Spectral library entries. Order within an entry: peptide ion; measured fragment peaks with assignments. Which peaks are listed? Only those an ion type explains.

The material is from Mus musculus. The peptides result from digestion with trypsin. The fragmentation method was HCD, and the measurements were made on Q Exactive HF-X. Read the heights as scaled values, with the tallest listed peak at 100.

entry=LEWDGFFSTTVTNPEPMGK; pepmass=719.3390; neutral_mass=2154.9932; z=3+
n	mz	abundance (%)	assignment
1	159.092	37.6	imm. W
2	204.135	18.5	y2
3	215.139	55.5	a2
4	243.133	38.6	b2
5	432.226	100.0	y4
6	543.260	10.2	y5-H2O
7	658.323	77.3	y6
8	873.413	46.3	y8
9	972.482	16.0	y9
10	1073.521	9.5	y10
11	1174.567	5.6	y11
12	1261.593	5.2	y12
$$$$
Estimated probability: 99%